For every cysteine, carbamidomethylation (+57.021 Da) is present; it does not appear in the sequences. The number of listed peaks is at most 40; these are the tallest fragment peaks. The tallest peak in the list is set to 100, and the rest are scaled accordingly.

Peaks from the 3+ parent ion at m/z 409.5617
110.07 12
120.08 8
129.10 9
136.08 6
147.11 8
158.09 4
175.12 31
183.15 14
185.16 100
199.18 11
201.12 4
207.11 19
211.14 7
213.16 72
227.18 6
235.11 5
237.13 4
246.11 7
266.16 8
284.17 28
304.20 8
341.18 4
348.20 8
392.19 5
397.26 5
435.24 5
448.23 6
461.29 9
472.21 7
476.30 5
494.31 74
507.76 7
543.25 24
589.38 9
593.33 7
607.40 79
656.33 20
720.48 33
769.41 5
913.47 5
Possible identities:
#1 LVTGSLLACHR, 99%
Modifications: only the fixed ones
Intensity explained: 46%
Bonds covered: 7 of 10
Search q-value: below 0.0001
From protein: Ubiquitin carboxyl-terminal hydrolase 24 (Usp24, B1AY13)
Organism: Mus musculus
Peaks accounted for: 110.07 immonium H; 158.09 y1-NH3; 175.12 y1; 185.16 a2; 199.18 int(LL-CO); 201.12 int(VT); 213.16 b2; 227.18 int(LL); 246.11 int(TGS); 472.21 y3; 507.76 y9++; 543.25 y4; 656.33 y5; 769.41 y6; 913.47 y8

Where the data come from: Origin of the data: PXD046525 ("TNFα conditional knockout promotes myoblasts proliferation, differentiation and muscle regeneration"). organism=Mus musculus. Recorded for this sample: material: primary myoblasts; genotype: floxed control (Tnf flox); time: 2 days differentiation; extract: cytoplasmic protein fraction. Protease used: trypsin. Instrument: Orbitrap Exploris 480 (fragmentation by HCD).